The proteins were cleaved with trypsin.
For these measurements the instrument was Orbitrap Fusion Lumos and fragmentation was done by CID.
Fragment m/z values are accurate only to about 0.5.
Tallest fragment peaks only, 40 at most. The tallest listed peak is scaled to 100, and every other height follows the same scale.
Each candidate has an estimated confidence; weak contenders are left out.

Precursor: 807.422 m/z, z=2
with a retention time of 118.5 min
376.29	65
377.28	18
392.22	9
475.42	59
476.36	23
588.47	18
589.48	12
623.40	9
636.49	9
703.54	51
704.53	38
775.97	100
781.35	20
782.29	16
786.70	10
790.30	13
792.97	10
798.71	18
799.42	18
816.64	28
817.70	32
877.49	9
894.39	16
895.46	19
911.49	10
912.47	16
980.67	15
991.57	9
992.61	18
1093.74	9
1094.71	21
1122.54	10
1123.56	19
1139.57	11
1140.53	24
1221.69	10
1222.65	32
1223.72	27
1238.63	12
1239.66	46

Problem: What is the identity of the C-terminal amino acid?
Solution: It is lysine (K).

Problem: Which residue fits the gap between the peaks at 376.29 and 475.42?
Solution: The interval measures 99.13 and matches valine (V), residue mass 99.07.

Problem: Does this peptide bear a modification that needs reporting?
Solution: Yes, it carries a TMT 6/10/11-plex tag on K11.

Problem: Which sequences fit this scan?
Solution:
* NNYENYIDIVK[TMT6plex] [high]

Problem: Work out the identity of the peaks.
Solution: 376.29 y1, 377.28 y1 M+1, 392.22 b3, 475.42 y2, 476.36 y2 M+1, 588.47 y3, 703.54 y4, 781.35 b6-NH3, 798.71 precursor-H2O²⁺, 816.64 y5, 894.39 b7-NH3, 911.49 b7, 1093.74 y7, 1122.54 b9-NH3, 1139.57 b9, 1221.69 b10-NH3, 1222.65 y8, 1223.72 y8 M+1, 1238.63 b10

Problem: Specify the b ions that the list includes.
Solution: b3, b7, b9 and b10.

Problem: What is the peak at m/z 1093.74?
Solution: At m/z 1093.74: y7, corresponding to the last 7 residues (NYIDIVK), charge 1+.

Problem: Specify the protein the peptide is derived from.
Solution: Polynucleotide 5'-hydroxyl-kinase NOL9 (NOL9, Q5SY16), residues 381 to 391.